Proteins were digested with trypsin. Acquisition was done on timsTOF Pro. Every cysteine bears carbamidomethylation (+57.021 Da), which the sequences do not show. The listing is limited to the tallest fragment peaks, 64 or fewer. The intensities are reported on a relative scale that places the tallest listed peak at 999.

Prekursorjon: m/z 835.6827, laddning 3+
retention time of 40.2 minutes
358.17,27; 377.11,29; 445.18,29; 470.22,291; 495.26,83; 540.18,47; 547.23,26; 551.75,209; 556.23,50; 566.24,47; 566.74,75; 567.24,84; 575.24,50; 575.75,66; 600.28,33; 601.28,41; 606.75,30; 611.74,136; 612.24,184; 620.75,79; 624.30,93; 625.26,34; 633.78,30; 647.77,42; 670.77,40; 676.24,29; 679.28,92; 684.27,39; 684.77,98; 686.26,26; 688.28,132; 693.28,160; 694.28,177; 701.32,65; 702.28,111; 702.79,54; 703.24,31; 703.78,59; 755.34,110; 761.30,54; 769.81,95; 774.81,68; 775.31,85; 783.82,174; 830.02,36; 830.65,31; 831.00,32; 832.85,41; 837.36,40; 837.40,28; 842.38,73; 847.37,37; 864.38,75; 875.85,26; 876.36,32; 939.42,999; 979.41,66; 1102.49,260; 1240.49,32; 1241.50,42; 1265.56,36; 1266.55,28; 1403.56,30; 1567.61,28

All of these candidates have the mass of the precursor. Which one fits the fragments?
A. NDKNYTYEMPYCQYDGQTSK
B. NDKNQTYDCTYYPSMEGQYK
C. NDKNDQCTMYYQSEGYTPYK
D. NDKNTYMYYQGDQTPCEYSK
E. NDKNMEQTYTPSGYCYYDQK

B fits best. b and y ions matched: 2 for A, 20 for B, 1 for C, 1 for D and 2 for E.

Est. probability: 99%
Explained peaks:
- 358.17: b3
- 377.11: int. DCT
- 445.18: int. PSME
- 470.22: y8++
- 495.26: y4
- 540.18: int. TYDC
- 551.75: y9++
- 600.28: b5
- 611.74: b10-H2O++
- 612.24: b10-NH3++
- 620.75: b10++
- 624.30: y5
- 693.28: b11-H2O++
- 701.32: b6
- 702.28: b11++
- 755.34: y6
- 774.81: b12-H2O++
- 775.31: b12-NH3++
- 783.82: b12++
- 830.02: p-NH3+++
- 842.38: y7
- 847.37: b7-NH3
- 864.38: b7
- 875.85: b14++
- 876.36: b14++ isotope
- 939.42: y8
- 979.41: b8
- 1102.49: y9
- 1240.49: b10
- 1241.50: b10 isotope
- 1265.56: y10
- 1403.56: b11